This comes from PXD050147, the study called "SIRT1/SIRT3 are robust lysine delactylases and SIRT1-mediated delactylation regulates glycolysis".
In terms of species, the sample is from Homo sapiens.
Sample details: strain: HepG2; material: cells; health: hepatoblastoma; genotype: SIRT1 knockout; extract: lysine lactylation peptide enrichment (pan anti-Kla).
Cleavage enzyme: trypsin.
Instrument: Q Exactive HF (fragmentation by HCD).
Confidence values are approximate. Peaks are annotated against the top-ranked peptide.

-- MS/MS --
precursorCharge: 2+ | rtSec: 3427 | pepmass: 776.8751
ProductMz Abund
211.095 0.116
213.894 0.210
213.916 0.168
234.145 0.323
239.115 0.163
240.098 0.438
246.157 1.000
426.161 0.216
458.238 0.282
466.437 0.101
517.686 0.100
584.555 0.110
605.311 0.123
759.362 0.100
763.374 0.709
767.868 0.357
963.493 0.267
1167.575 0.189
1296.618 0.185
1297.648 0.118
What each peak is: y2 +AR at 246.157, y4 +PD at 458.238, y5 +F at 605.311, y7 +GT at 763.374, y8 +K[Lactyl] at 963.493, y10 +GF at 1167.575, y11 +E at 1296.618, b2-H2O at 239.115, b2-NH3 at 240.098, b4-NH3 at 426.161, p-H2O++ at 767.868
Proposed peptide: QQEGFK[Lactyl]GTFPDAR - 0.75 or other - 0.25
Neutral mass: 1551.736 Da